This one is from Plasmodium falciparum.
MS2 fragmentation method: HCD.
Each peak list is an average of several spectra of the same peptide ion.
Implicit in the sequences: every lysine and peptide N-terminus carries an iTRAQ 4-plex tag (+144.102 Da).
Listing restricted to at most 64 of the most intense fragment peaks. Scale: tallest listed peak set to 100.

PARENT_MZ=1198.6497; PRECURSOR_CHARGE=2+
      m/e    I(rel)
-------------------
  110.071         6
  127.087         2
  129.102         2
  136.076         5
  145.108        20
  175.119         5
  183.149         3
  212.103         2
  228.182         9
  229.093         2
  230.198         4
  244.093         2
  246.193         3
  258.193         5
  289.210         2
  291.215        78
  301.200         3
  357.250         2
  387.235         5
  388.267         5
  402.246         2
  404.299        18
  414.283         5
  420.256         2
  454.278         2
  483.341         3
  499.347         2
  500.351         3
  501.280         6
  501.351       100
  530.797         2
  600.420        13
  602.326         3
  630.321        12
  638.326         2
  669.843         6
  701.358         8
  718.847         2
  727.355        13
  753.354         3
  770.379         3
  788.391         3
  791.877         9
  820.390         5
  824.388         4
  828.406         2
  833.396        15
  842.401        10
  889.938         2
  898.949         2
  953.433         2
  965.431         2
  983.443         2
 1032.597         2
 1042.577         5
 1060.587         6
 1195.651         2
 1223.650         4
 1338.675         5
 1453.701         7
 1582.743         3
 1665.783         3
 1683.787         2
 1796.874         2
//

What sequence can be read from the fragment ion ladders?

With a charge of 2+, the precursor at m/z 1198.6497 amounts to 2395.285 Da as a neutral molecule.

y ladder from the C-terminus, baseline water + proton = 19.018:
y1 291.215: +272.197 = K(+144.10)
y2 404.299: +113.084 = L/I
y3 501.351: +97.052 = P
y4 600.420: +99.069 = V
Intact peptide (MH+) less the final y ion: 1795.87 = a gap that this step does not resolve

b series, N-terminal end first, starting from the mass of a proton (1.007):
b1 258.193: +257.186 = L/I with the terminal +144.10
b2 387.235: +129.042 = E
b3 501.280: +114.045 = N
b4 630.321: +129.041 = E
b5 701.358: +71.037 = A
b6 788.391: +87.033 = S
b7 1060.587: +272.196 = K(+144.10)
b8 1223.650: +163.063 = Y
b9 1338.675: +115.025 = D
b10 1453.701: +115.026 = D
b11 1582.743: +129.042 = E
b12 1683.787: +101.044 = T
b13 1796.874: +113.087 = L/I

The peptide matched here is IENEASKYDDETIVPLK; its mass is calculated as 2395.285 Da. Note that the steps do not separate L from I.

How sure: 99%
Marked peaks: 136.076 = imm(Y), 145.108 = whole tag, 230.198 = a1, 244.093 = int. EN, 258.193 = b1, 291.215 = y1, 387.235 = b2, 404.299 = y2, 483.341 = y3-H2O, 501.280 = b3, 501.351 = y3, 600.420 = y4, 602.326 = a4, 630.321 = b4, 638.326 = int. SKYD, 669.843 = b9++, 701.358 = b5, 718.847 = b10-NH3++, 727.355 = b10++, 770.379 = b6-H2O, 788.391 = b6, 791.877 = b11++, 833.396 = b12-H2O++, 842.401 = b12++, 889.938 = b13-H2O++, 898.949 = b13++, 1032.597 = a7, 1042.577 = b7-H2O, 1060.587 = b7, 1195.651 = a8, 1223.650 = b8, 1338.675 = b9, 1453.701 = b10, 1582.743 = b11, 1665.783 = b12-H2O, 1683.787 = b12, 1796.874 = b13